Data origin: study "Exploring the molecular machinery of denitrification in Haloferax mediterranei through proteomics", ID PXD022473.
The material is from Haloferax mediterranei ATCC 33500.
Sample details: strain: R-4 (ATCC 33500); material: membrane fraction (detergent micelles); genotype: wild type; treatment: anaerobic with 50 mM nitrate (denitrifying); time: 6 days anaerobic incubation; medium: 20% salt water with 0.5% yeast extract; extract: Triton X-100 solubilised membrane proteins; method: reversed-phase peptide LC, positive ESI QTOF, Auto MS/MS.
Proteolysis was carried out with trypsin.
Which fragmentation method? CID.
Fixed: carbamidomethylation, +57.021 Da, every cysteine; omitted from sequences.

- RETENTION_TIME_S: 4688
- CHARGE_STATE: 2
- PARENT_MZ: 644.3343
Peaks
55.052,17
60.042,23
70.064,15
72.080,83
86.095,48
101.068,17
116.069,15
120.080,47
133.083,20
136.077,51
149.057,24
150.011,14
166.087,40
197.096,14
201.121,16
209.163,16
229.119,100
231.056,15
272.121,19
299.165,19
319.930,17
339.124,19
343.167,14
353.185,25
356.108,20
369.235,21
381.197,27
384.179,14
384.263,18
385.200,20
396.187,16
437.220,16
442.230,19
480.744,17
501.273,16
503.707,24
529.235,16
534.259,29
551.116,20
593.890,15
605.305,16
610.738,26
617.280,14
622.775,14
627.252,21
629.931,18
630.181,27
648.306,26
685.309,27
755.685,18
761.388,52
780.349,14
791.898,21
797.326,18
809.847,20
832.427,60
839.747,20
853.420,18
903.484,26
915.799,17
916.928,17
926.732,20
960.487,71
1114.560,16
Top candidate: DIVGAAINPFS[+27.9949]R - fairly confident
Modified residues: formylation on S11; Molecular formula: C57H90N16O18; Calculated monoisotopic mass: 1286.6619 Da; Precursor error: -6.1 ppm; Share of listed intensity explained: 41%; Backbone bonds with an ion: 8 of 11; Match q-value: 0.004; Protein match: A-type ATP synthase subunit B (atpB, I3R1D2); Location: 108-119; Taxon: Haloferax mediterranei; Stretches of unproven order: D1-I2, F10-R12
Peak labels: y3 (437.220), y4 (534.259), y5 (648.306), y6 (761.388), y6^2 (381.197), y7 (832.427), y8 (903.484), y9 (960.487), y9^2 (480.744), b2 (229.119), b4 (385.200), a2 (201.121), P immonium (70.064), V immonium (72.080), L/I immonium (86.095), F immonium (120.080)